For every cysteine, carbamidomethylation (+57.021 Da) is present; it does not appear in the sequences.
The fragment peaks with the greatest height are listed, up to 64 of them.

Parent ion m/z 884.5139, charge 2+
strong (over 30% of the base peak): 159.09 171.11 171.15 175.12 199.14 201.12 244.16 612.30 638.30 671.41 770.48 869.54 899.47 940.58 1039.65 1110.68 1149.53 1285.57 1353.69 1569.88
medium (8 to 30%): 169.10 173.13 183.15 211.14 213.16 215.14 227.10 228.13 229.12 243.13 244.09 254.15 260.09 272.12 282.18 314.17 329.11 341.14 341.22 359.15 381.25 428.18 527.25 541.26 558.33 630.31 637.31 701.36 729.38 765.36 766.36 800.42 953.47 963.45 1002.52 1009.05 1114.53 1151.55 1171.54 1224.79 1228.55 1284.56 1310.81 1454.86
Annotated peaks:
244.16	y2
558.33	y5
671.41	y6
770.48	y7
869.54	y8
940.58	y9
1039.65	y10
1110.68	y11
1310.81	y13
1454.86	y15
1569.88	y16
199.14	b2
314.17	b3
729.38	b8
899.47	b10
527.25	b6-H2O
171.15	a2
171.11	int AV
173.13	int SL-CO
183.15	int IP-CO
201.12	int SL
211.14	int IP
213.16	int VL
228.13	int LN
260.09	int DGS
272.12	int VDG
341.22	int AVAV
359.15	int VDGS
Best candidate: VVDGSSLAVAVVLNSIPK [toss-up] or VVDGSSLAVAVVINSIPK [toss-up]

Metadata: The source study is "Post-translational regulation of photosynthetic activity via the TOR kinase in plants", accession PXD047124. organism=Nicotiana benthamiana. Recorded for this sample: material: leaf; treatment: biotin labelling; time: 2 h; extract: streptavidin enrichment of biotinylated proteins. Proteolytic enzyme: trypsin. Spectra were recorded on Q Exactive using HCD fragmentation.